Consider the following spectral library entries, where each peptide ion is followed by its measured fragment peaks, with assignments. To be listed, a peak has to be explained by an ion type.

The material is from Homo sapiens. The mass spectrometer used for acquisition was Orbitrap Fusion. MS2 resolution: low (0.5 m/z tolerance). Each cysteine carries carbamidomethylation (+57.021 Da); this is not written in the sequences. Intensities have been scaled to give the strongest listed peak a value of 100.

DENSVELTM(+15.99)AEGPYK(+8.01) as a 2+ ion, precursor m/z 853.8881
217.14 = 51 [a2]
245.09 = 79 [b2]
341.15 = 26 [b3-H2O]
359.13 = 39 [b3]
415.23 = 34 [y3]
428.14 = 79 [b4-H2O]
446.17 = 45 [b4]
472.28 = 100 [y4]
473.30 = 29 [y4 isotope]
527.19 = 24 [b5-H2O]
601.36 = 34 [y5]
672.36 = 36 [y6]
819.41 = 27 [y7]
920.45 = 55 [y8]
1033.51 = 35 [y9]
1162.55 = 81 [y10]
1163.57 = 58 [y10 isotope]
Confidence in the match: confident

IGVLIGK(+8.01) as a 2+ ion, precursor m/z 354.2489
137.12 = 55 [y1-H2O]
143.15 = 11 [a2]
155.08 = 100 [y1]
194.10 = 12 [y2-H2O]
212.11 = 47 [y2]
270.13 = 42 [b3]
325.19 = 42 [y3]
438.30 = 9 [y4]
594.37 = 9 [y6]
Confidence in the match: confident

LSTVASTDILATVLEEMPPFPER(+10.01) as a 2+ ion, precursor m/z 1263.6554
185.11 = 15 [y1]
284.16 = 25 [b3-H2O]
383.15 = 18 [b4-H2O]
411.16 = 25 [y3]
454.24 = 12 [b5-H2O]
472.21 = 12 [b5]
655.25 = 15 [y5]
734.36 = 16 [y6-H2O]
752.35 = 100 [y6]
753.37 = 39 [y6 isotope]
757.42 = 12 [b8-H2O]
775.21 = 14 [b8]
870.44 = 10 [b9-H2O]
883.38 = 23 [y7]
1012.45 = 18 [y8]
1013.48 = 14 [y8 isotope]
1141.49 = 26 [y9]
1142.46 = 22 [y9 isotope]
1353.58 = 22 [y11]
1354.62 = 23 [y11 isotope]
1454.64 = 39 [y12]
1455.60 = 27 [y12 isotope]
1525.65 = 36 [y13]
1526.61 = 34 [y13 isotope]
1638.75 = 34 [y14]
1639.71 = 42 [y14 isotope]
Confidence in the match: confident